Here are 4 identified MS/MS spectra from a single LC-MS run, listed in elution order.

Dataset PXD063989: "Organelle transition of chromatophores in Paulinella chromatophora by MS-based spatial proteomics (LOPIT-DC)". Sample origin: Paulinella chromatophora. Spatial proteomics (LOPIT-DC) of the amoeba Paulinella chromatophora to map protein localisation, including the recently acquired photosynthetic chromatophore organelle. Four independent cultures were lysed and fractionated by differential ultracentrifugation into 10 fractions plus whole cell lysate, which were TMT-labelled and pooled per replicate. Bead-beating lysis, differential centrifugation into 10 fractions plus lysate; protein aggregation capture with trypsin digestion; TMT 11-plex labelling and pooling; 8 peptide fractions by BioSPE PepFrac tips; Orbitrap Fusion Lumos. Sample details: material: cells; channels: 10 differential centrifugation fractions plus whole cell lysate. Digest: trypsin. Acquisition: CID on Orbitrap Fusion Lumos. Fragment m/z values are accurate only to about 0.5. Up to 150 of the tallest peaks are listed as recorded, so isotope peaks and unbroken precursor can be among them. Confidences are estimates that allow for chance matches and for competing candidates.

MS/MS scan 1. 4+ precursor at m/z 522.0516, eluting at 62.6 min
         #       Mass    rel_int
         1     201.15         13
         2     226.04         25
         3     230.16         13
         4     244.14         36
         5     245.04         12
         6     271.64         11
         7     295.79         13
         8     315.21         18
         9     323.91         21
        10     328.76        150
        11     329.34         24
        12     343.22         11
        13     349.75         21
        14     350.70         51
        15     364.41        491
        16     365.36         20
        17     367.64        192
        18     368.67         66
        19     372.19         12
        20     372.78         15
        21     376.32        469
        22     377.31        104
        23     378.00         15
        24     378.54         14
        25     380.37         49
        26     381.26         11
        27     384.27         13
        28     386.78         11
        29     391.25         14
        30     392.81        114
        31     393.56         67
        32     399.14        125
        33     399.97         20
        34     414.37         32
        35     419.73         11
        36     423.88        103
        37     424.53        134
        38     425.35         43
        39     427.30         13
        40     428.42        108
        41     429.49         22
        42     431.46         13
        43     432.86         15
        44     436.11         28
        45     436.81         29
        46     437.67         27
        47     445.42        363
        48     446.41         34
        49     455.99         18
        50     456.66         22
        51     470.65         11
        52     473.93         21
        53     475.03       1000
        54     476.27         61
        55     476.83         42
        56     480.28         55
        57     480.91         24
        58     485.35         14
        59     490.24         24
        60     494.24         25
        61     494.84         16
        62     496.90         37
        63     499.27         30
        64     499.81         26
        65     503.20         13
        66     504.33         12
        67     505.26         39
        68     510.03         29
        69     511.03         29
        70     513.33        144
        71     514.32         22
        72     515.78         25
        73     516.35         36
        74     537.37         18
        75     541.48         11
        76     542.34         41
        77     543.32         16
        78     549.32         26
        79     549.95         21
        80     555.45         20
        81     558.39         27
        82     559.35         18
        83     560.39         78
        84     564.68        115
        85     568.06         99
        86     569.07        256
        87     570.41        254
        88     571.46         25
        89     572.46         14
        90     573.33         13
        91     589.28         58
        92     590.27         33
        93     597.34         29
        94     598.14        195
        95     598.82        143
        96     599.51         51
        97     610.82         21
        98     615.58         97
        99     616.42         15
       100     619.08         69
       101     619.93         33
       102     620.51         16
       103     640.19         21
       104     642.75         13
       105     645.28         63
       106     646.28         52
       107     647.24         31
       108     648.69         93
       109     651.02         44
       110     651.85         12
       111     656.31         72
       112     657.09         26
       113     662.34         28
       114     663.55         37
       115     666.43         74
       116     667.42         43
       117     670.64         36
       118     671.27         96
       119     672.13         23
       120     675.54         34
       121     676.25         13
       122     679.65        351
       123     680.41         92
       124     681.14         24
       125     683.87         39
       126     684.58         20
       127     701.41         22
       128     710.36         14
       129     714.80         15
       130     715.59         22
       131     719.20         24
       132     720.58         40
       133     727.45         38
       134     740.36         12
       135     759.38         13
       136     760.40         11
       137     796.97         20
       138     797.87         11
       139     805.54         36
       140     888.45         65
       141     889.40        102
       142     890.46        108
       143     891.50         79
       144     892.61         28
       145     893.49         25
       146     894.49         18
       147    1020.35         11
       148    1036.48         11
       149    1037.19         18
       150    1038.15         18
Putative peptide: [TMT6plex]-IAQNAGANGAVVAENVK[TMT6plex] at M+1 (95%)
Calculated monoisotopic mass: 2083.1791 Da; Share of listed intensity explained: 38%; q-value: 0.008
Assigned peaks:
376.32  y1
475.03  y2
888.45  y6
615.58  y10(2+)
679.65  y12(2+)
414.37  b2
542.34  b3
656.31  b4
328.76  b4(2+)
727.45  b5
364.41  b5(2+)
392.81  b6(2+)
428.42  b7(2+)
598.82  b11(2+)
648.69  b12(2+)
377.31  y1 iso1
543.32  b3 iso1

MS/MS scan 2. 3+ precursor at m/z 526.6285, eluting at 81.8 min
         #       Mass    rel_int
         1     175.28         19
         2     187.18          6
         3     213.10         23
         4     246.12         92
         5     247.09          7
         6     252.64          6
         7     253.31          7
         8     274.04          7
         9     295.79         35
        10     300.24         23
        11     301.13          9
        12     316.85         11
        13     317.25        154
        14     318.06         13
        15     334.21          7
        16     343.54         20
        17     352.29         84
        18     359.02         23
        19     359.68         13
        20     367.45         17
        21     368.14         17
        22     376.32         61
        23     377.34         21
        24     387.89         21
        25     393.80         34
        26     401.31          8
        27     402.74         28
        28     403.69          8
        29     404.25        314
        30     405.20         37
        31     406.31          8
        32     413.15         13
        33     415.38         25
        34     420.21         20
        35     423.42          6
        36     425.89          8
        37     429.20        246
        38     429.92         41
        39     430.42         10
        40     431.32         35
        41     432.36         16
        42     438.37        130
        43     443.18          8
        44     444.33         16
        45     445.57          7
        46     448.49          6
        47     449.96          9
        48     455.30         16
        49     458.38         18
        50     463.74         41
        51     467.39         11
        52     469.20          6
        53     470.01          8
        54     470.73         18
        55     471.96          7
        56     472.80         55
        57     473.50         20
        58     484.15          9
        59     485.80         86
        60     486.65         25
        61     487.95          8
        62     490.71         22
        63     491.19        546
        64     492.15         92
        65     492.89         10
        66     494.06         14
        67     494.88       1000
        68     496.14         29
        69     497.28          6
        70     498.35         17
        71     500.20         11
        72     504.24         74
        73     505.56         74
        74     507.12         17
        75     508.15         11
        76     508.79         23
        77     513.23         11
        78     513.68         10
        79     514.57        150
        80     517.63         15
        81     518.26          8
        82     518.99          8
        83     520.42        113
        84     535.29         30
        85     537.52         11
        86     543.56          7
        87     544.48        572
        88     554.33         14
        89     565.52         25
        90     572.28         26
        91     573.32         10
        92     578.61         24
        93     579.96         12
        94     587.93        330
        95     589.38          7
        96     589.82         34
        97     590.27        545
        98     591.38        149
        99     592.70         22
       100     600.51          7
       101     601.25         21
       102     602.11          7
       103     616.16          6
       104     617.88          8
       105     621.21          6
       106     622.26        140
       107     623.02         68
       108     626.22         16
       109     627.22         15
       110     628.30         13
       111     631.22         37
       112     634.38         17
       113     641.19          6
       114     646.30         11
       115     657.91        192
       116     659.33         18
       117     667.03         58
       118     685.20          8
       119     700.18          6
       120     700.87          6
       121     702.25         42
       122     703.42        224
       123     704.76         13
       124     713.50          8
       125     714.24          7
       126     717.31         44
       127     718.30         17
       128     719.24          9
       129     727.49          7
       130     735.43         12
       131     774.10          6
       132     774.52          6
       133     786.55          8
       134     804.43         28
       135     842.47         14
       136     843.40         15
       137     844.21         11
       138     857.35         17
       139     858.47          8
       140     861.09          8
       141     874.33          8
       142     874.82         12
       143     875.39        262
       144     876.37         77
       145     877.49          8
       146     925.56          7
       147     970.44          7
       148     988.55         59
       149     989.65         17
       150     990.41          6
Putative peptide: [TMT6plex]-ITSN[Deamidated]ASAIVSSAAR (95%)
Calculated monoisotopic mass: 1576.8623 Da; Mass error: +0.8 ppm; Share of listed intensity explained: 72%; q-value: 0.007
Assigned peaks:
246.12  y2
317.25  y3
404.25  y4
491.19  y5
590.27  y6
703.42  y7
352.29  y7(2+)
387.89  y8(2+)
431.32  y9(2+)
717.31  b5
804.43  b6
875.39  b7
438.37  b7(2+)
988.55  b8
494.88  b8(2+)
544.48  b9(2+)
587.93  b10(2+)
667.03  b12(2+)
572.28  y6-H2O
429.20  b7-H2O(2+)
485.80  b8-H2O(2+)
535.29  b9-H2O(2+)
622.26  b11-H2O(2+)
657.91  b12-H2O(2+)
405.20  y4 iso1
492.15  y5 iso1
573.32  y6-H2O iso1
591.38  y6 iso1
718.30  b5 iso1
876.37  b7 iso1
989.65  b8 iso1

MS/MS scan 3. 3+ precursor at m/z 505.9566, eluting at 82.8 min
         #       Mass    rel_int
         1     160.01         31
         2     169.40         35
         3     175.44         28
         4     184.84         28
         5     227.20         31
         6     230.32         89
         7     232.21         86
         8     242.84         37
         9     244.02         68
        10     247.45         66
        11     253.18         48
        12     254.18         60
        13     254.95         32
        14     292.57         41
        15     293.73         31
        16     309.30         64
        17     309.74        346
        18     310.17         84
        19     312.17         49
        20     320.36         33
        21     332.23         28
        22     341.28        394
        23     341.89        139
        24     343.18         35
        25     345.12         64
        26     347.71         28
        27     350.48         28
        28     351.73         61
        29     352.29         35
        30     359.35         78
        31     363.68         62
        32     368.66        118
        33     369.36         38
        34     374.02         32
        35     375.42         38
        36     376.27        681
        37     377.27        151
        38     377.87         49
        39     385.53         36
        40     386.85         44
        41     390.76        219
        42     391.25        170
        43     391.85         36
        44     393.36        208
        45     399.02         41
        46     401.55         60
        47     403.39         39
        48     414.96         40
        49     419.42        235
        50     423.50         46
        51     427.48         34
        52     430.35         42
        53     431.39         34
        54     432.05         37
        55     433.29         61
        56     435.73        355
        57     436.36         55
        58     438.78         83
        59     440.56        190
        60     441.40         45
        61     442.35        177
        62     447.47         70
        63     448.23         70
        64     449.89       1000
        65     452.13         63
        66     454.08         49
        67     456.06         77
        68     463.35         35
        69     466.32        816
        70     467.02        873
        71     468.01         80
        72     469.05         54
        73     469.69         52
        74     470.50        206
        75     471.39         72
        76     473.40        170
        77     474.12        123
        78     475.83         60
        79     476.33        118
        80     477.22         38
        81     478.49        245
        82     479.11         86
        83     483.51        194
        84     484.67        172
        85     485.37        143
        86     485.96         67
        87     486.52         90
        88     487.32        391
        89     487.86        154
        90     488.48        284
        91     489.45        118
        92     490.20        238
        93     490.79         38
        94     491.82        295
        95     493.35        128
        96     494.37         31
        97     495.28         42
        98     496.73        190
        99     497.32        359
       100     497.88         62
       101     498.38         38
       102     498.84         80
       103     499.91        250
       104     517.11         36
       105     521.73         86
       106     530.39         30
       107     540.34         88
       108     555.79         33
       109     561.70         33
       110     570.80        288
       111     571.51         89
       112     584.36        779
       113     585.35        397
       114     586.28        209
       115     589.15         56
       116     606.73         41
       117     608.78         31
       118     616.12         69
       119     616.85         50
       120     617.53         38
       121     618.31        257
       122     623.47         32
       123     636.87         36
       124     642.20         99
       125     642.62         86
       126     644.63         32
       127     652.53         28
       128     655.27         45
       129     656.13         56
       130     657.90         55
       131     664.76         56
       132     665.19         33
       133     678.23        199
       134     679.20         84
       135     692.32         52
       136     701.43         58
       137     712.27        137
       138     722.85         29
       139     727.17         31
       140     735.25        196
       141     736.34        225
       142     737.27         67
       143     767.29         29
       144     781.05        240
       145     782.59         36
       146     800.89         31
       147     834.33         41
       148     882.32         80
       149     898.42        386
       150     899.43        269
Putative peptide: [TMT6plex]-IAAVPVGDAM[Oxidation]LGR at M+1 (95%)
Calculated monoisotopic mass: 1513.8489 Da; Share of listed intensity explained: 19%; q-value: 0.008
Assigned peaks:
232.21  y2
678.23  y6
735.25  y7
834.33  y8
466.32  y9(2+)
343.18  b1
485.37  b3
584.36  b4
390.76  b6(2+)
419.42  b7(2+)
642.62  b11(2+)
499.91  prec-H2O(3+)
585.35  b4 iso1
679.20  y6 iso1

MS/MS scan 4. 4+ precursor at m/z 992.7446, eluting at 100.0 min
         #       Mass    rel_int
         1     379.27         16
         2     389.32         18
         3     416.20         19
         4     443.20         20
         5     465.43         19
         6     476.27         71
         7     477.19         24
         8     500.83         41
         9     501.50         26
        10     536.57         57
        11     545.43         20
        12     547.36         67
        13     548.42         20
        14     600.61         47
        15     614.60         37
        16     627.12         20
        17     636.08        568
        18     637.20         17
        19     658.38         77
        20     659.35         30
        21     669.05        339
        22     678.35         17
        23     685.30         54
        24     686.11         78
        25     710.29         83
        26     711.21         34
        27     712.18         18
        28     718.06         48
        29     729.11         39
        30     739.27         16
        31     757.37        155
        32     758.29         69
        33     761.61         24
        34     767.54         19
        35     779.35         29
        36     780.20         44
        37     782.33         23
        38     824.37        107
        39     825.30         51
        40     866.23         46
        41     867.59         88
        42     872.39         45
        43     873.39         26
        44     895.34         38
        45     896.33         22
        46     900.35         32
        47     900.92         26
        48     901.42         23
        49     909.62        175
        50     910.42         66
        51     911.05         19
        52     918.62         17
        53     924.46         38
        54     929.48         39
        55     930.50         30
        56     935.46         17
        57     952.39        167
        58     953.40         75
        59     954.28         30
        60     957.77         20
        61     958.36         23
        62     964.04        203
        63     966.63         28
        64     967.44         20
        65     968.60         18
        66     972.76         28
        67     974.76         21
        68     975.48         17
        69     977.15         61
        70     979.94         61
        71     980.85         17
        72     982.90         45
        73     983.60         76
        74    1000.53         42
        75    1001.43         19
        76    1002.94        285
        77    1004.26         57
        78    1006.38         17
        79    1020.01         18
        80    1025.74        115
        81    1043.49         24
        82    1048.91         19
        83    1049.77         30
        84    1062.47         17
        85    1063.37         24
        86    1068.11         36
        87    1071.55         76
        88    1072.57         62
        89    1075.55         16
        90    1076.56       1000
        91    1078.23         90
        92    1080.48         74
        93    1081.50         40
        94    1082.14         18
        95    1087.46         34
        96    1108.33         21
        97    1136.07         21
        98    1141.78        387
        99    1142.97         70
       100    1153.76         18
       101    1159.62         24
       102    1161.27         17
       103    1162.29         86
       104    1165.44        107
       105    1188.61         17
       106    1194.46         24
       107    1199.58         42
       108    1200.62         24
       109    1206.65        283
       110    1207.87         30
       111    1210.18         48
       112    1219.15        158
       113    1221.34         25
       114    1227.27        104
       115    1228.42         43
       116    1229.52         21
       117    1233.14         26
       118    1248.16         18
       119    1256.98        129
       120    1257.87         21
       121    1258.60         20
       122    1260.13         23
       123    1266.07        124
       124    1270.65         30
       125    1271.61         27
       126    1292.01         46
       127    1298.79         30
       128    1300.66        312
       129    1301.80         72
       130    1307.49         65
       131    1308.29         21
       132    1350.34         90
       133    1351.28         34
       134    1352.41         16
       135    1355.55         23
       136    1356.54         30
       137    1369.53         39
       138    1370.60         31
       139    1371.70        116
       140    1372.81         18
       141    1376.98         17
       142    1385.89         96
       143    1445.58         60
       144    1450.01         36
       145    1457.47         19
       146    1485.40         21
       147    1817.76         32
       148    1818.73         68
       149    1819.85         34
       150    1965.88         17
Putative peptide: [TMT6plex]-ADELVN[Deamidated]GAAQAVYNK[TMT6plex]FPYTTQM[Oxidation]QGANYASDVR (95%)
Calculated monoisotopic mass: 3966.9464 Da; Mass error: +0.7 ppm; Share of listed intensity explained: 46%; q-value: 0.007
Assigned peaks:
476.27  y4
547.36  y5
710.29  y6
824.37  y7
895.34  y8
952.39  y9
1080.48  y10
1355.55  y12
779.35  y14(2+)
1817.76  y16
909.62  y16(2+)
982.90  y17(2+)
1141.78  y29(3+)
416.20  b2
658.38  b4
757.37  b5
872.39  b6
929.48  b7
1000.53  b8
1071.55  b9
1199.58  b10
1270.65  b11
636.08  b11(2+)
1002.94  b15(2+)
1076.56  b16(2+)
1256.98  b19(2+)
1371.70  b21(2+)
477.19  y4 iso1
548.42  y5 iso1
659.35  b4 iso1
711.21  y6 iso1
758.29  b5 iso1
825.30  y7 iso1
873.39  b6 iso1
896.33  y8 iso1
953.40  y9 iso1
1001.43  b8 iso1
1072.57  b9 iso1
1081.50  y10 iso1
1200.62  b10 iso1
1271.61  b11 iso1